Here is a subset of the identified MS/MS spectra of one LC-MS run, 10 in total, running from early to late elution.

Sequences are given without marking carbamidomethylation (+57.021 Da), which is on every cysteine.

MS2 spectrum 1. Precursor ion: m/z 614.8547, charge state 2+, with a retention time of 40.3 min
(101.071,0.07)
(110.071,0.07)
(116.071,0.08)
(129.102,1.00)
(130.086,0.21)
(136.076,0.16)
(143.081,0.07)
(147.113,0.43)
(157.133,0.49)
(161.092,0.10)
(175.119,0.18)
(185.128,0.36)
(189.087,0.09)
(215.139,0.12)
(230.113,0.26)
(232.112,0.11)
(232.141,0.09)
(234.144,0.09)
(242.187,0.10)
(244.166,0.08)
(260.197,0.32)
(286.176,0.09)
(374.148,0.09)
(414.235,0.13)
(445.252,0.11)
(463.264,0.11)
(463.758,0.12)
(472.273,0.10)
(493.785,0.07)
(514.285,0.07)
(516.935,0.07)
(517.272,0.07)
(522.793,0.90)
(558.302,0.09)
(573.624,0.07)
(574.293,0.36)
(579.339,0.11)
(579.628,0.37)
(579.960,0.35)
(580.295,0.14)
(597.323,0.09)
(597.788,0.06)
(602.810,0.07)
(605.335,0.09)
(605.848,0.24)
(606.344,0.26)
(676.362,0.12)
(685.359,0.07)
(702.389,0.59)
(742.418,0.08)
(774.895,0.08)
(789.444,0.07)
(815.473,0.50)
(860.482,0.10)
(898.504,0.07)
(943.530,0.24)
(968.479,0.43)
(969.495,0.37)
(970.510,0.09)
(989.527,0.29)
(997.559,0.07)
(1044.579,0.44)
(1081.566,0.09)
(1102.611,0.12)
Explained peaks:
175.119  y1 +R
232.141  y2 +G
445.252  y4 +NV
574.293  y5 +E
702.389  y6 +K
815.473  y7 +L
943.530  y8 +Q
472.273  y8++
1044.579  y9 +T
522.793  y9++
579.339  y10++ +I
185.128  b2 +AI
286.176  b3 +T
414.235  b4 +Q
898.504  b8
997.559  b9 +V
685.359  y6-NH3
463.264  y8-H2O++
463.758  y8-NH3++
514.285  y9-NH3++
157.133  a2
605.848  precursor-H2O++
606.344  precursor-NH3++
215.139  int(IT)
230.113  int(TQ)
242.187  int(LK)
101.071  Q immonium
Assignment: AITQLKENVGR
Probability correct: 99%
Not ruled out: none found
Modifications: none
Elemental formula: C52H93N17O17
Precursor error: +1.1 ppm

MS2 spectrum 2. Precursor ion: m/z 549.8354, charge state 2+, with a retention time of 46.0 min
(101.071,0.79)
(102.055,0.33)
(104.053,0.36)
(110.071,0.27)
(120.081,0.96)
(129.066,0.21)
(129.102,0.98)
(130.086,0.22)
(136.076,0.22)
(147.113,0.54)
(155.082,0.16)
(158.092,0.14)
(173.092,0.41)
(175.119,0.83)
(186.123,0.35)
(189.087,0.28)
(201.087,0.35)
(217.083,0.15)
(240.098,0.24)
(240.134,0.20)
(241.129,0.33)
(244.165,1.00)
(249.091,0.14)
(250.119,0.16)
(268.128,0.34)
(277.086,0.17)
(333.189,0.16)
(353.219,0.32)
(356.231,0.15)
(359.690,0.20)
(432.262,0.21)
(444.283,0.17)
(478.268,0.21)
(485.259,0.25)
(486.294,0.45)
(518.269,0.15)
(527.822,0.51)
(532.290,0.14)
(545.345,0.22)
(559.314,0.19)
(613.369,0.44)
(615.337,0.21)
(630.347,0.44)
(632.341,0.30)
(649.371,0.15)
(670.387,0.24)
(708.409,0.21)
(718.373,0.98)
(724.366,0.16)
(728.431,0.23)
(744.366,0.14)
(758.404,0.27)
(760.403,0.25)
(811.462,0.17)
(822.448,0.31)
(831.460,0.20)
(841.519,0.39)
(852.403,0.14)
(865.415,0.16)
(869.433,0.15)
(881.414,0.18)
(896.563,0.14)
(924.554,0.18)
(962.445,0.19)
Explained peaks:
175.119  y1 +R
486.294  y4 +PTI
615.337  y5 +E
728.431  y6 +I
841.519  y7 +I
613.369  b5
811.462  b7 +PT
924.554  b8 +I
158.092  y1-NH3
241.129  b2-NH3
102.055  E immonium
Assignment: TRIIEPTIR
Probability correct: 99%
Not ruled out: none found
Modifications: none
Elemental formula: C48H87N15O14
Precursor error: +0.5 ppm
Likely also present: KVQEFQQQADSLPK, charge 3, m/z 549.29; its peaks: y1 147.113, y2 244.165, b3 356.231, y4 444.283, y6 630.347, b5 632.341, y7 758.404, b6 760.403

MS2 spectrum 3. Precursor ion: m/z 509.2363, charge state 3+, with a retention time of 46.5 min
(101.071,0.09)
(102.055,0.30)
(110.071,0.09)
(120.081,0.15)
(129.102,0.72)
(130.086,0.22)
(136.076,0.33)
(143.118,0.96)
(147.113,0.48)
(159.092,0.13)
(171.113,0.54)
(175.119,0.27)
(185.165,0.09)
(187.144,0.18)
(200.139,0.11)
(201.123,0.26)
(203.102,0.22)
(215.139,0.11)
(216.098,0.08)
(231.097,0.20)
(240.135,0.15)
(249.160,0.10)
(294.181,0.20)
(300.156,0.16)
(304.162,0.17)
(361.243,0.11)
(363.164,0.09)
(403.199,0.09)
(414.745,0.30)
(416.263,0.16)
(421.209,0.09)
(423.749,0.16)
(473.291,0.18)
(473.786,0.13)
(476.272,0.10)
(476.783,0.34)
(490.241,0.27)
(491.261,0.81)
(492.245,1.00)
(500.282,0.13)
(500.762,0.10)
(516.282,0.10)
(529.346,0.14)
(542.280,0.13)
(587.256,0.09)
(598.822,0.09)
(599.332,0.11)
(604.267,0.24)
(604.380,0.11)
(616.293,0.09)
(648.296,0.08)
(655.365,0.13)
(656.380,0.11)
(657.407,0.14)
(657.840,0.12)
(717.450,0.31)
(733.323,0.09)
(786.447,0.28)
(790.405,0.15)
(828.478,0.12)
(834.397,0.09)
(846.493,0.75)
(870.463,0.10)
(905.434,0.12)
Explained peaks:
175.119  y1 +R
304.162  y2 +E
490.241  y3 +W
733.323  y5 +EN
421.209  b3 +EKY
587.256  y4-NH3
240.135  b2-H2O
403.199  b3-H2O
516.282  b4-H2O
102.055  a1
136.076  Y immonium
159.092  W immonium
Assignment: EKYIGSDENWER
Probability correct: 90%
Not ruled out: none found
Modifications: none
Elemental formula: C66H96N18O24
Precursor error: +1.7 ppm
Likely also present: AVELKDLTK, charge 2, m/z 508.80; its peaks: y1 147.113, b2 171.113, b3 300.156, y3 361.243, y4 476.272, y6 717.450, y7 846.493

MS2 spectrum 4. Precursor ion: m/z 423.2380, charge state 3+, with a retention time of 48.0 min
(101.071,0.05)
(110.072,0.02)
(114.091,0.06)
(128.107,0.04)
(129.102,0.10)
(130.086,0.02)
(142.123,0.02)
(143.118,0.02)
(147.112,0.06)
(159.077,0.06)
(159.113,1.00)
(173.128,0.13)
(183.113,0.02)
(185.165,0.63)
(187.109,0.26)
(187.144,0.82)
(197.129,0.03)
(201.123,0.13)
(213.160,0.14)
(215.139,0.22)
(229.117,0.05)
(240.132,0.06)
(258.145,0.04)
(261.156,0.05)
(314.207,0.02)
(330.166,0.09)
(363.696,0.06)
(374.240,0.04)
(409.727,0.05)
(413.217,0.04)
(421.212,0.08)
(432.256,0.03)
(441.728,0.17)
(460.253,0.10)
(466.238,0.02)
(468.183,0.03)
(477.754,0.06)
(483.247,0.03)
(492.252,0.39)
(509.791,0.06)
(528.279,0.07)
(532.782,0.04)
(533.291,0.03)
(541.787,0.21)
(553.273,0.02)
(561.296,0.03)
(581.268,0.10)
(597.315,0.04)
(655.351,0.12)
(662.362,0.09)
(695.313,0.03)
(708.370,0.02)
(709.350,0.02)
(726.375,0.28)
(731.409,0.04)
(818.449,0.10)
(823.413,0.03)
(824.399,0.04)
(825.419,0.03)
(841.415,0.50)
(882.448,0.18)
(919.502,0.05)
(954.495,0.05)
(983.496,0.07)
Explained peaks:
147.112  y1 +K
261.156  y2 +N
374.240  y3 +L
655.351  y6 +GSH
363.696  y7++ +A
841.415  y8 +D
421.212  y8++
954.495  y9 +L
477.754  y9++
528.279  y10++ +T
213.160  b2 +VI
314.207  b3 +T
561.296  b11++
129.102  y1-H2O
130.086  y1-NH3
708.370  y7-H2O
823.413  y8-H2O
185.165  a2
330.166  int(TLD)
110.072  H immonium
Assignment: VITLDAGSHLNK
Probability correct: 99%
Not ruled out: none found
Modifications: none
Elemental formula: C55H94N16O18
Precursor error: -0.8 ppm

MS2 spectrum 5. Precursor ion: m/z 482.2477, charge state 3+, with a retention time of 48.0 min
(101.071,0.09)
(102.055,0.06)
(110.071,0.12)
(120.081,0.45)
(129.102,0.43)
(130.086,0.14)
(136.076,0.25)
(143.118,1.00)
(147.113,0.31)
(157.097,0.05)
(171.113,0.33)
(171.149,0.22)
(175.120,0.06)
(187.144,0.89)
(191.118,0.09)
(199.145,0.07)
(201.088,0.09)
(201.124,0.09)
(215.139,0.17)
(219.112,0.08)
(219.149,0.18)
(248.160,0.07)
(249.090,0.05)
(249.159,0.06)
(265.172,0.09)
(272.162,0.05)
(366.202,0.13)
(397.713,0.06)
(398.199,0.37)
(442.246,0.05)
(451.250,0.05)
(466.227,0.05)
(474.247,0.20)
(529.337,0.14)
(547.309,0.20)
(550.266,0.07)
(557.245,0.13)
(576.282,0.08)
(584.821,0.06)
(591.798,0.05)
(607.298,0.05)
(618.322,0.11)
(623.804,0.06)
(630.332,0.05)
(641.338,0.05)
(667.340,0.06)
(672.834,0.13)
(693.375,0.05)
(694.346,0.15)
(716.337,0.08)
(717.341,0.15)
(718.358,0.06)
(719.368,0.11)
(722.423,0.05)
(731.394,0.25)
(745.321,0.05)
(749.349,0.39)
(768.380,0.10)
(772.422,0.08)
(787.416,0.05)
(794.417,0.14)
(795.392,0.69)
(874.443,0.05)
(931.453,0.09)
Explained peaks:
147.113  y1 +K
667.340  y6
768.380  y7 +T
931.453  y8 +Y
466.227  y8++
215.139  b2 +TL
129.102  y1-H2O
130.086  y1-NH3
187.144  a2
102.055  E immonium
136.076  Y immonium
Assignment: TLEAVYTGYKGDK
Probability correct: 90%
Not ruled out: none found
Modifications: none
Elemental formula: C65H101N15O22
Precursor error: -2.3 ppm

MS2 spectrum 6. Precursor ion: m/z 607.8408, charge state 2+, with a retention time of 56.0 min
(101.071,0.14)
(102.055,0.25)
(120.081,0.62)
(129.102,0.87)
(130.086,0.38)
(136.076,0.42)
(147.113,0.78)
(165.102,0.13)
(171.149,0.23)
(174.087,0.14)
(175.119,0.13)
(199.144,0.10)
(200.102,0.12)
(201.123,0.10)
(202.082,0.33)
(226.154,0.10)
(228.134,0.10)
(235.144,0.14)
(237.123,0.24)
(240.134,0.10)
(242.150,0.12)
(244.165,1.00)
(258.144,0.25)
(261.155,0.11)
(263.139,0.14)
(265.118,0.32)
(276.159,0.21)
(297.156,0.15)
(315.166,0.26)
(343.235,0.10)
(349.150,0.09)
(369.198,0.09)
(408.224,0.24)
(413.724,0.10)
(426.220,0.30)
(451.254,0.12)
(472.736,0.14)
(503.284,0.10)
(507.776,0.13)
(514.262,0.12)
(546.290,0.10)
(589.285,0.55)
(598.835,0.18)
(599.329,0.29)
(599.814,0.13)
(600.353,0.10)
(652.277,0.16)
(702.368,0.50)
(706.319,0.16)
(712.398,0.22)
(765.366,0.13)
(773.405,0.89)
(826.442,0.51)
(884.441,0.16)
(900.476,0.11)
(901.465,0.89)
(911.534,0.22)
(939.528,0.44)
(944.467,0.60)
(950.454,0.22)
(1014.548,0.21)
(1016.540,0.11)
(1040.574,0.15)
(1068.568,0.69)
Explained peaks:
147.113  y1 +K
276.159  y2 +E
503.284  y4 +NL
451.254  y7++ +RLE
1016.540  y8 +D
199.144  b2 +VV
712.398  b6
826.442  b7 +N
413.724  b7++
939.528  b8 +L
1068.568  b9 +E
129.102  y1-H2O
130.086  y1-NH3
258.144  y2-H2O
171.149  a2
911.534  a8
1040.574  a9
598.835  precursor-H2O++
599.329  precursor-NH3++
514.262  int(DRLE)
102.055  E immonium
Assignment: VVDRLENLEK
Probability correct: 99%
Not ruled out: none found
Modifications: none
Elemental formula: C52H91N15O18
Precursor error: +0.3 ppm

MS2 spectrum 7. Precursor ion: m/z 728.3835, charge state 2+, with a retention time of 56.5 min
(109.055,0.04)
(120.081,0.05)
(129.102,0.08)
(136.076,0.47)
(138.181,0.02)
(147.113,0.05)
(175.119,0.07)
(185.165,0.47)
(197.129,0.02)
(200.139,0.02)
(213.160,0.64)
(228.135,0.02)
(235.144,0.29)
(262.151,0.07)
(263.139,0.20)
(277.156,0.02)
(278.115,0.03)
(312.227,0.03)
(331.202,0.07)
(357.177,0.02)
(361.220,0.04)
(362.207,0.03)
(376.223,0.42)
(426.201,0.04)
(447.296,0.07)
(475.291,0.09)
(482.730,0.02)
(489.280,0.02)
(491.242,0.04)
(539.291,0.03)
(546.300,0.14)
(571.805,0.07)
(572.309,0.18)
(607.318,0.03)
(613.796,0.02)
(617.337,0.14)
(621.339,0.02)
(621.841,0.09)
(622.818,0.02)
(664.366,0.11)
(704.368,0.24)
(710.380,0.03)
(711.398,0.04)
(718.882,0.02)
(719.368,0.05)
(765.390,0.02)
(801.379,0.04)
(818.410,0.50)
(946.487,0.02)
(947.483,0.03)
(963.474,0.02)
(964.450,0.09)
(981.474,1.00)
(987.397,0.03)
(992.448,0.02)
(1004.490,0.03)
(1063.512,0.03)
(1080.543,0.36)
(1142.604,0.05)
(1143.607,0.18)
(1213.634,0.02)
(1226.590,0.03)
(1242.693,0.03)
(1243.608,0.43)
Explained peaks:
175.119  y1 +R
262.151  y2 +S
361.220  y3 +V
489.280  y4 +Q
546.300  y5 +G
617.337  y6 +A
704.368  y7 +S
818.410  y8 +N
981.474  y9 +Y
491.242  y9++
1080.543  y10 +V
1243.608  y11 +Y
213.160  b2 +LV
376.223  b3 +Y
475.291  b4 +V
801.379  y8-NH3
964.450  y9-NH3
482.730  y9-NH3++
1063.512  y10-NH3
1226.590  y11-NH3
613.796  y11-NH3++
185.165  a2
447.296  a4
200.139  int(QV-CO)
228.135  int(QV)
235.144  int(VY-CO)
263.139  int(VY)
278.115  int(YN)
362.207  int(VYV)
426.201  int(YVY)
136.076  Y immonium
Assignment: LVYVYNSAGQVSR
Probability correct: 99%
Not ruled out: none found
Modifications: none
Elemental formula: C65H102N18O20
Precursor error: +0.5 ppm

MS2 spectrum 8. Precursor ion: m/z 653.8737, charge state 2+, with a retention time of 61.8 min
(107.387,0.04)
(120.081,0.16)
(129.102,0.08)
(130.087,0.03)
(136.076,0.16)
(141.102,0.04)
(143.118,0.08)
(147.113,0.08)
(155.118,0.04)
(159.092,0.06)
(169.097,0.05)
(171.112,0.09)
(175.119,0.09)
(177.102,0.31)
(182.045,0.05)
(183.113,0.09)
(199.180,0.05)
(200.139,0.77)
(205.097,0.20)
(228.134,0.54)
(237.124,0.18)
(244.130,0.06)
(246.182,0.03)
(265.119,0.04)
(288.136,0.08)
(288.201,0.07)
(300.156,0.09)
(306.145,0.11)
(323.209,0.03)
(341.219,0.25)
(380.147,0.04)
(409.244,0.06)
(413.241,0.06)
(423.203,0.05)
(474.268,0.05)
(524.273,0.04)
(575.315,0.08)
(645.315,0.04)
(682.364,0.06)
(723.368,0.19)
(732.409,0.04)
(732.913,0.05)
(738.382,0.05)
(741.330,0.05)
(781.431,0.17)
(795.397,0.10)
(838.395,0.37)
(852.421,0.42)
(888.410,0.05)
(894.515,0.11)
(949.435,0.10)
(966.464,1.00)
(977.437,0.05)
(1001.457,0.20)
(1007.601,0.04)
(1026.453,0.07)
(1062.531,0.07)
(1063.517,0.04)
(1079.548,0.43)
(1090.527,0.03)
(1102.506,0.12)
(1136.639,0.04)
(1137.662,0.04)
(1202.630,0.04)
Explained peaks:
175.119  y1 +R
682.364  y5
781.431  y6 +V
894.515  y7 +I
1007.601  y8 +L
1136.639  y9 +E
171.112  b2 +AV
300.156  b3 +E
413.241  b4 +L
143.118  a2
Assignment: AVELIVEQIHR
Probability correct: 90%
Not ruled out: none found
Modifications: none
Elemental formula: C58H99N17O17
Precursor error: -5.8 ppm
Likely also present: GFTYDAGADYVK, charge 2, m/z 653.80; its peaks: y1 147.113, b2 205.097, y2 246.182, b3 306.145, y3 409.244, y4 524.273, y7 723.368, y8 838.395, y9 1001.457, y10 1102.506

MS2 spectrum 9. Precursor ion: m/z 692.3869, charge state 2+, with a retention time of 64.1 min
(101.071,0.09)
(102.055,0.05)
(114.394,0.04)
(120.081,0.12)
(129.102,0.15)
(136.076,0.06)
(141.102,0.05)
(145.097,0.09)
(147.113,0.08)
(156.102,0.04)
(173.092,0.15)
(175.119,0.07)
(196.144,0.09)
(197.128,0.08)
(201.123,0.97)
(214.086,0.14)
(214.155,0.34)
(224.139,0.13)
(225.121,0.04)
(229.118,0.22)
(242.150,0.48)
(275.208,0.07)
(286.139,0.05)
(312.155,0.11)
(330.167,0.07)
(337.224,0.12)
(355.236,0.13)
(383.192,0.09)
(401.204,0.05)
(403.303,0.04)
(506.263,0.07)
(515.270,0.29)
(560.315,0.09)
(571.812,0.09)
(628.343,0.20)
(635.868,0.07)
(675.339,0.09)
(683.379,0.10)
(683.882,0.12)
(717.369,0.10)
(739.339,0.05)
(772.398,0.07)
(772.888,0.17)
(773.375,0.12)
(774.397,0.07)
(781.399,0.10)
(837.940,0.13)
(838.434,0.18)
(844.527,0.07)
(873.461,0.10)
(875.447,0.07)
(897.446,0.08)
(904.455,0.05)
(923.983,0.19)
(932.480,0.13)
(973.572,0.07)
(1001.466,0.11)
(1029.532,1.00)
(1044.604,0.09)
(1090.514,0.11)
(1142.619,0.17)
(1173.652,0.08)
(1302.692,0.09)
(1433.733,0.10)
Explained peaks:
175.119  y1 +R
560.315  y5
675.339  y6 +D
932.480  y9 +GTV
1029.532  y10 +P
515.270  y10++
1142.619  y11 +L
571.812  y11++
242.150  b2 +QI
355.236  b3 +L
506.263  y10-H2O++
224.139  b2-H2O
225.121  b2-NH3
337.224  b3-H2O
101.071  a1
214.155  a2
683.379  precursor-H2O++
201.123  int(TV)
683.882  precursor-H2O++ isotope
Assignment: QILPGTVDNASLR
Probability correct: 90%
Not ruled out: none found
Modifications: none
Elemental formula: C59H102N18O20
Precursor error: +5.4 ppm
Likely also present: DITALQMEEAEAEQLKKK, charge 3, m/z 692.36; its peaks: y1 147.113, b2 229.118, y2 275.208, b3 330.167, b4 401.204, y3 403.303, y7 844.527, y8 973.572, y9 1044.604, y10 1173.652, y11 1302.692, y12 1433.733

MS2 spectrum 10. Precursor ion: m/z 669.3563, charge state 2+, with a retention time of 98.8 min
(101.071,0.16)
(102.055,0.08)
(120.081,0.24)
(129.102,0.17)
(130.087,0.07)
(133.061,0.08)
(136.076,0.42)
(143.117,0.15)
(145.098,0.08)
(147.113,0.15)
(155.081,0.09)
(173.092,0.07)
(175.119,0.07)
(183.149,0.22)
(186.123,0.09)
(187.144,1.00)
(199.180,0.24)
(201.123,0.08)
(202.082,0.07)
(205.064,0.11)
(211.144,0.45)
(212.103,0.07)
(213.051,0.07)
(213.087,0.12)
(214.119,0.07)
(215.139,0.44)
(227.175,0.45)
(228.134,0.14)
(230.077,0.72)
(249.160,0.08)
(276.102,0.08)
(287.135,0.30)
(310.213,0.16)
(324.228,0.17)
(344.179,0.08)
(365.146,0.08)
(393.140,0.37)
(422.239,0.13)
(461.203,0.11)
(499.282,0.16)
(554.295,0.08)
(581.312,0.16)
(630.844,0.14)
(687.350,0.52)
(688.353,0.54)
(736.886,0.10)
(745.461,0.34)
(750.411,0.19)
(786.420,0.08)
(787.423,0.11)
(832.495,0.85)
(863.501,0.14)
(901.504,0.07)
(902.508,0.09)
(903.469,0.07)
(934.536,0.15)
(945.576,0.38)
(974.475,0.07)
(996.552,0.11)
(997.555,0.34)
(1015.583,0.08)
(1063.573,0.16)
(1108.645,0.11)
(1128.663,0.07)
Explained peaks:
147.113  y1 +K
422.239  y4 +AGF
745.461  y7 +PLI
832.495  y8 +S
945.576  y9 +I
1108.645  y10 +Y
230.077  b2 +DN
393.140  b3 +Y
129.102  y1-H2O
130.087  y1-NH3
213.051  b2-NH3
202.082  a2
365.146  a3
324.228  int(PLI)
120.081  F immonium
136.076  Y immonium
Assignment: DNYISPLIAGFK
Probability correct: 99%
Not ruled out: none found
Modifications: none
Elemental formula: C63H96N14O18
Precursor error: -3.5 ppm

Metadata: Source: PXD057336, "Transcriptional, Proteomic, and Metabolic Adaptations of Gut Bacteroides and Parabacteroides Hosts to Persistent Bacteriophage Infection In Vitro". The study asks how gut Bacteroides and Parabacteroides hosts adapt to persistent phage infection (crAss-like and other phages), allowing phage and host to coexist. Four phage-host pairs were serially co-cultured with phage, or without phage as controls, for 5 days in FAB medium, with 4 biological replicates each. Cell pellets and culture supernatants were collected at mid-log phase on day 5 for proteomics. Digestion protease: trypsin. The measurements used Orbitrap Exploris 480 as the mass spectrometer and HCD for fragmentation.